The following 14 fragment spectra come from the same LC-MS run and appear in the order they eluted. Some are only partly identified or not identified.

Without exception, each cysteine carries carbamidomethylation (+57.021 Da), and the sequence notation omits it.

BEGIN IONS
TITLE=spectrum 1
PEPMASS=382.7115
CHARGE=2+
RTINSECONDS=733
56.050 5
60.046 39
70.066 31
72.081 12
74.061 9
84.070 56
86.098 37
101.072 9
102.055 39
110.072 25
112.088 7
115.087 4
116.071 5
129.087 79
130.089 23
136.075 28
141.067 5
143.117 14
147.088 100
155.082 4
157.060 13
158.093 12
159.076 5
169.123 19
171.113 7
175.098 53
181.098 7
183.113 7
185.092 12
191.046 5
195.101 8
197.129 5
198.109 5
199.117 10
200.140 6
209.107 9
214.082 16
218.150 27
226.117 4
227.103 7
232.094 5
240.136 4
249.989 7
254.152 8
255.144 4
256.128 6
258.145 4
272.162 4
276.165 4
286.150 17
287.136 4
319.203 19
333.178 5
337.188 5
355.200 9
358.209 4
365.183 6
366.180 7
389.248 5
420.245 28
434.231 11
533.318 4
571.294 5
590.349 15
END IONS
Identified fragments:
ion	m/z
y2	218.150
y3	319.203
y4	420.245
y6	590.349
b3	232.094
y2-18	200.140
b2-18	157.060
b3-18	214.082
T immonium	74.061
L/I immonium	86.098
Putative peptide: SSGITTAK (80%)

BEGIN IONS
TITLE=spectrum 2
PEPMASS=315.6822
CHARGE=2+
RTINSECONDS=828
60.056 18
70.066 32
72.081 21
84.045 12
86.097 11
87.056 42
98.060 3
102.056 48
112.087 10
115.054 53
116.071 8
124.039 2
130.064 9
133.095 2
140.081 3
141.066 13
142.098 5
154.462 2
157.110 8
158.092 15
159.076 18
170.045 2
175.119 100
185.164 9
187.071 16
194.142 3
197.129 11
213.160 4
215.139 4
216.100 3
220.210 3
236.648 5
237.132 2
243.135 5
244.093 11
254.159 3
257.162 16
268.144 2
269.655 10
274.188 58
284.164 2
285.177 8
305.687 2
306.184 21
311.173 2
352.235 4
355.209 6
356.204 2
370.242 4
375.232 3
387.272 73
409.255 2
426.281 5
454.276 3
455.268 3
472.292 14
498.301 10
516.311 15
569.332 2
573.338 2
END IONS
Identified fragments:
ion	m/z
y5	516.311
y6	573.338
a2	87.056
a3	158.092
V immonium	72.081
Q-17 immonium	84.045
Putative peptide: GGAAQVK (25%)

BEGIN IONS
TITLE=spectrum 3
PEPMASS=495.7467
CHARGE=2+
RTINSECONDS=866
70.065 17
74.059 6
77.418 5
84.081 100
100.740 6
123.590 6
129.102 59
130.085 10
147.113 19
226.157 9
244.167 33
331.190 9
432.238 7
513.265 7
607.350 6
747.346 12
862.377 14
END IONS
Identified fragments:
ion	m/z
y1	147.113
y2	244.167
y4	432.238
y1-18	129.102
y1-17	130.085
y2-18	226.157
P immonium	70.065
T immonium	74.059
K-17 immonium	84.081
Putative peptide: KDWETSPK (90%)
Precursor mass error: -3.0 ppm
Taxon: Streptococcus pneumoniae

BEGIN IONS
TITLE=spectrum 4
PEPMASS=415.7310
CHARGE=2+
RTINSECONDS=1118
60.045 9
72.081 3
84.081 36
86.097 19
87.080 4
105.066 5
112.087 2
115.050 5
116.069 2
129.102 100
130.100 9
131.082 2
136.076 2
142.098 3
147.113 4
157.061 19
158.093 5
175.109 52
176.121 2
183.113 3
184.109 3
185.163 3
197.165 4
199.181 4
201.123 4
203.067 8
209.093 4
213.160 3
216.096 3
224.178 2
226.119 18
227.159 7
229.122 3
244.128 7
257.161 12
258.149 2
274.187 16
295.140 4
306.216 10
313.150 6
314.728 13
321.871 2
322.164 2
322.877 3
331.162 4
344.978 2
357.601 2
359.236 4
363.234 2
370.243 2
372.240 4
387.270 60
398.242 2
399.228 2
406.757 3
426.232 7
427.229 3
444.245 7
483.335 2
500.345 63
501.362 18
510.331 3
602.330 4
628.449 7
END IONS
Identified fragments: no assignments
Putative peptide: no confident match

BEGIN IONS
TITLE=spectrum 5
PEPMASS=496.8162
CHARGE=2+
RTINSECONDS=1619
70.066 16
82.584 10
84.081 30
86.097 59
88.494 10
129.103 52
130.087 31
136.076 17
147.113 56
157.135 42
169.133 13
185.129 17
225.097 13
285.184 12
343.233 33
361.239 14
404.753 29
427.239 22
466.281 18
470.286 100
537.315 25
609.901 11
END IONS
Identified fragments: no assignments
Putative peptide: unassigned

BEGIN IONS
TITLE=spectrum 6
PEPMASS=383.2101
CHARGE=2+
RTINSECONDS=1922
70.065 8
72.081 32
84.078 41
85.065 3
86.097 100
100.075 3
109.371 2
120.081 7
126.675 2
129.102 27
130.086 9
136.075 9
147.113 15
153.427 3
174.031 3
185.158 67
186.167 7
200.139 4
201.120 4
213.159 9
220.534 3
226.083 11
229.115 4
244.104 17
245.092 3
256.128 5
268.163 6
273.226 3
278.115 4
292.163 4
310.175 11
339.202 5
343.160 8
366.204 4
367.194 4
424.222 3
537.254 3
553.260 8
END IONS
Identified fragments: no assignments
Putative peptide: unknown

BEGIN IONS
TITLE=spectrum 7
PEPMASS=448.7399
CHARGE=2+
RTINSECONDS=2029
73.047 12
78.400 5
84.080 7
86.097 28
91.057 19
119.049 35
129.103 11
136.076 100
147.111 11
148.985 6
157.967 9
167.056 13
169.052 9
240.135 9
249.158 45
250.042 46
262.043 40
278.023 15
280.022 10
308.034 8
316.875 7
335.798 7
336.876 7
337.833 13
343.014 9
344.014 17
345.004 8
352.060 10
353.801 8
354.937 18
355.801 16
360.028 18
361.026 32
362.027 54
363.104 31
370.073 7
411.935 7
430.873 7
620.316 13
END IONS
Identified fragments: no assignments
Putative peptide: no reliable match

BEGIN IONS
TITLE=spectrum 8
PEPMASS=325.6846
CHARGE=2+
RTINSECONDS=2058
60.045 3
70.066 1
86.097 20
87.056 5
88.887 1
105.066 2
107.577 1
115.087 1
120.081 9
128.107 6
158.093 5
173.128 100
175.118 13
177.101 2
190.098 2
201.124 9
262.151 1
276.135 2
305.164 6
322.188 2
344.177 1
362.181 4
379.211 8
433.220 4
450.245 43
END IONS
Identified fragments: no assignments
Putative peptide: no peptide assigned

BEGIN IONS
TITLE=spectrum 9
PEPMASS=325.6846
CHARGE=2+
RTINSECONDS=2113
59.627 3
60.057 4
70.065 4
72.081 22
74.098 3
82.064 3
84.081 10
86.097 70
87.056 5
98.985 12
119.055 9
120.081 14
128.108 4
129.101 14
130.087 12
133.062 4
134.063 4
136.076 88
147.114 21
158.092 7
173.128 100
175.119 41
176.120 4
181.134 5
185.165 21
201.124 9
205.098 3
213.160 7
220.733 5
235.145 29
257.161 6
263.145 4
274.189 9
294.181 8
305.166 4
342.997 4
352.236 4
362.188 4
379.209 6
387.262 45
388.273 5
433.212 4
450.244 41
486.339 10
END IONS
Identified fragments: no assignments
Putative peptide: no reliable match

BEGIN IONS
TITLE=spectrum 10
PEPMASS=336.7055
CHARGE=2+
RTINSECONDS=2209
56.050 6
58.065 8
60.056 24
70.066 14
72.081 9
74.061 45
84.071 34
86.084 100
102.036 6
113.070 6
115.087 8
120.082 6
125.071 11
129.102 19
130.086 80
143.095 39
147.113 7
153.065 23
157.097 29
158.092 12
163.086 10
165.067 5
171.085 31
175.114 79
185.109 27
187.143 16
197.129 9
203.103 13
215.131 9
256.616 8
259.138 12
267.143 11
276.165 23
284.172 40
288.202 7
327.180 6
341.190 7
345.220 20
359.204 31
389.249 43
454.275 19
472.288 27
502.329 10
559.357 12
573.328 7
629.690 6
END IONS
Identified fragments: no assignments
Putative peptide: not identified

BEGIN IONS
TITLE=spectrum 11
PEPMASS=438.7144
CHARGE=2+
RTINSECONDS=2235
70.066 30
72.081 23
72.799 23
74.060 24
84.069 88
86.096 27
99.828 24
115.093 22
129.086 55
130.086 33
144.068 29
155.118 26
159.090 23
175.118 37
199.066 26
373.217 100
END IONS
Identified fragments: no assignments
Putative peptide: none found

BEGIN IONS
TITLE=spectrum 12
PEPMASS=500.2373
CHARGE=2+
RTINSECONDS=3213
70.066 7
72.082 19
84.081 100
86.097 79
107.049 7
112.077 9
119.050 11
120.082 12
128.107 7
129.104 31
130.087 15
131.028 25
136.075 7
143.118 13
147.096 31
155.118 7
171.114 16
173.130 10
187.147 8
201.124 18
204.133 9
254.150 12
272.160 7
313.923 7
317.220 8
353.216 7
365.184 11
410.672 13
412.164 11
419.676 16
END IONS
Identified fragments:
ion	m/z
y3	365.184
y1-18	129.104
y1-17	130.087
V immonium	72.082
K-17 immonium	84.081
Putative peptide: M[+15.9949]MEKVMSK (30%) or MM[+15.9949]EKVMSK (15%)
Localization is not certain.

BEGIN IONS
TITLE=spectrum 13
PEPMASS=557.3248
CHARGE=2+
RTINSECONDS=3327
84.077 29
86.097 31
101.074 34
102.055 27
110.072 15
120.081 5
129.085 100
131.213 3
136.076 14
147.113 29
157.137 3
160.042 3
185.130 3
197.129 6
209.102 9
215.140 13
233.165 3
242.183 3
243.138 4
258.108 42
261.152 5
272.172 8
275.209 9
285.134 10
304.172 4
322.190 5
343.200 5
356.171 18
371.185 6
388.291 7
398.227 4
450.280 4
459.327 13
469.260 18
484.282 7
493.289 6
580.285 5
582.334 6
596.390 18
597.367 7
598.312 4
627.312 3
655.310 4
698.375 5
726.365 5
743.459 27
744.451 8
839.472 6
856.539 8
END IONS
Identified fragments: no assignments
Putative peptide: unknown

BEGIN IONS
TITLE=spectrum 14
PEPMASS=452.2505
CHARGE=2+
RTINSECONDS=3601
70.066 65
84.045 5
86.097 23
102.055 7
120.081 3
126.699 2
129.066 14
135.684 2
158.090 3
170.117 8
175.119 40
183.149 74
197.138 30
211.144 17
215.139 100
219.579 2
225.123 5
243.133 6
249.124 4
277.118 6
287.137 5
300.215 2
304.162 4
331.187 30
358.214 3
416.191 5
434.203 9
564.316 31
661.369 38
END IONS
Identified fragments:
ion	m/z
y1	175.119
y2	304.162
y4	564.316
y5	661.369
y5(2+)	331.187
b2	243.133
y1-17	158.090
y2-17	287.137
y3-17	434.203
b2-18	225.123
a1	102.055
a2	215.139
internal IP-28	183.149
internal IP	211.144
internal FE-28	249.124
internal FE	277.118
internal PIF	358.214
P immonium	70.066
E-18 immonium	84.045
L/I immonium	86.097
F immonium	120.081
Putative peptide: EIPIFER (65%)

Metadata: Material from Streptococcus pneumoniae TIGR4 was analysed. Sample conditions: strain: TIGR4; material: purified 70S ribosome; genotype: wild type; extract: in-gel trypsin digest, three gel slices. Enzyme: trypsin. Data acquired on Q Exactive HF.